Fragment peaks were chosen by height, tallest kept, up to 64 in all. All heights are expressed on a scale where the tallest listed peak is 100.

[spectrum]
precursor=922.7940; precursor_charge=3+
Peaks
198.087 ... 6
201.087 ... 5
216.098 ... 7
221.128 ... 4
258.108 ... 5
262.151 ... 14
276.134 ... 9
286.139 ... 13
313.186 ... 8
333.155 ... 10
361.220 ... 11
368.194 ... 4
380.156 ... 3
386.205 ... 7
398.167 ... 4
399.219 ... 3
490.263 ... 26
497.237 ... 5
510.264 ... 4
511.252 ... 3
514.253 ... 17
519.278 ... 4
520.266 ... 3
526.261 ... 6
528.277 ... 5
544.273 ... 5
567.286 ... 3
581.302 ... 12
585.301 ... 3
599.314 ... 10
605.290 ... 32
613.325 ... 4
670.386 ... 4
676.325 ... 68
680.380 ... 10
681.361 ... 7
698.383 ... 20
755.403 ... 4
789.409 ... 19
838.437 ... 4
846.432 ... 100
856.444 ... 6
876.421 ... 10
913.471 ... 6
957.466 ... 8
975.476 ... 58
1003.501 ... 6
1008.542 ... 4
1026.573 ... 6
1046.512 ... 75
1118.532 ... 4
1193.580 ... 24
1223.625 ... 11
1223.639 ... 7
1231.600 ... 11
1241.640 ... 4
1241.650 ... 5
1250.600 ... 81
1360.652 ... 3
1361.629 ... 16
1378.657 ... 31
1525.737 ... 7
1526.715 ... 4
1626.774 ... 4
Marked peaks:
- 198.087: NT-18 internal
- 201.087: AE internal
- 216.098: NT internal
- 258.108: AEG internal
- 262.151: y2
- 276.134: FQ internal
- 313.186: b3
- 333.155: FQG internal
- 361.220: y3
- 386.205: y7-18^2+
- 490.263: y4
- 510.264: b6-18
- 511.252: b6-17
- 528.277: b6
- 581.302: b7-18
- 599.314: b7
- 605.290: y5
- 670.386: a8
- 676.325: y6
- 681.361: b8-17
- 698.383: b8
- 755.403: b9
- 789.409: y7
- 838.437: b10-18
- 846.432: y8
- 856.444: b10
- 913.471: b11
- 957.466: y9-18
- 975.476: y9
- 1008.542: b12-18
- 1046.512: y10
- 1193.580: y11
- 1223.639: b14-18
- 1241.650: b14
- 1250.600: y12
- 1360.652: y13-18
- 1361.629: y13-17
- 1378.657: y13
- 1525.737: y14
- 1626.774: y15
Peptide matches:
#1 LAQGGTAVGTGINTFQGFAEGIADEVSR [99%]
Modified residues: none | Chemical formula: C119H188N34O42 | Theoretical neutral mass: 2765.3620 Da | Explained intensity: 83% | Bonds covered: 21 of 27 | Stretches of unproven order: L1-Q3, G4-T6, I12-N13, S27-R28

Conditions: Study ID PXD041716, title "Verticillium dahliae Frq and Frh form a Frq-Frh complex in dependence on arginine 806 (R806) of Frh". Source species: Verticillium dahliae JR2. Recorded for this sample: strain: JR2; material: mycelium; medium: simulated xylem medium; time: 2 days; extract: GFP pull-down eluate. The protease here was trypsin. Spectrometer: Q Exactive HF. These are deconvoluted peaks, so an ion of higher charge, the precursor included, can appear at its 1+ m/z.